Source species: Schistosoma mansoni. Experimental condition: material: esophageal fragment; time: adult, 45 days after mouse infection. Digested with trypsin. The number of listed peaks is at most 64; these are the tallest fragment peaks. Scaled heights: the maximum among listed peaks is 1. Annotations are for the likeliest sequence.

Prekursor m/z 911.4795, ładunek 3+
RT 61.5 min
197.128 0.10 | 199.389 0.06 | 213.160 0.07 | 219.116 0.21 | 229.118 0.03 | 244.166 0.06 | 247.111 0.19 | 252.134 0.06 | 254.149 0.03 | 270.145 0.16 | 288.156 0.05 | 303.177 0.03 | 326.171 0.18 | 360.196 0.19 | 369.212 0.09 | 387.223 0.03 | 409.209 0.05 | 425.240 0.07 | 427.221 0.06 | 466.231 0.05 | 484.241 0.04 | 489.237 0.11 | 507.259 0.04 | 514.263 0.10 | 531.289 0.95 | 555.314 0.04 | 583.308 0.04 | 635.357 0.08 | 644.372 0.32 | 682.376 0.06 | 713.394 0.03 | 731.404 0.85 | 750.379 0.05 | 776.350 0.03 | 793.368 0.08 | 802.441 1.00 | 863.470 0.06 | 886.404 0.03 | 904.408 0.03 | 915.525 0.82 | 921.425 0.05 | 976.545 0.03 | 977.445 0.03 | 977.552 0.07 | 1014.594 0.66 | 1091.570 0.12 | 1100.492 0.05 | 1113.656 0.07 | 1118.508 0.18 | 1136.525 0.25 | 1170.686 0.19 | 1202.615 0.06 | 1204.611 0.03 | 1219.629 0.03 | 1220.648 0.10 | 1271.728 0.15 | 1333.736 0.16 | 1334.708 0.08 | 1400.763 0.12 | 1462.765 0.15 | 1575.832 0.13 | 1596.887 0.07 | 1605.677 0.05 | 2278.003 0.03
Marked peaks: 531.289: y5; 644.372: y6; 731.404: y7; 802.441: y8; 915.525: y9; 1014.594: y10; 1113.656: y11; 1170.686: y12; 1271.728: y13; 1400.763: y14; 1596.887: y16; 288.156: b3; 387.223: b4; 793.368: b7; 921.425: b9; 1136.525: b11; 514.263: y5-17; 713.394: y7-18; 270.145: b3-18; 369.212: b4-18; 776.350: b7-17; 904.408: b9-17; 1118.508: b11-18; 197.128: internal PV; 213.160: internal VL; 229.118: internal VE; 326.171: internal PVE; 427.221: internal PVET; 484.241: internal PVETG; 583.308: internal PVETGV
Candidates:
#1 VSTVYNEGASQPVETGVVLASLPTTGR: 99%
Mods: none | Monoisotopic mass: 2731.4028 Da | Precursor error: +5.1 ppm | Explained intensity: 72% | Bond coverage: 15 of 26 | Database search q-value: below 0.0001 | From protein: Titin (A0A5K4F423) | Organism: Schistosoma mansoni | Measured neutral mass: 2731.417 Da | Order taken from the database: V1-T3, Y5-E7, G8-A9, S10-Q11, P12-V13, P23-R27
Looks chimeric with: M(+15.99)VLELQDLLDKTQMK [z=2] - 247.111: b2; 360.196: b3; 489.237: b4; 507.259: y4; 635.357: y5; 750.379: y6; 863.470: y7; 976.545: y8; 1091.570: y9; 1219.629: y10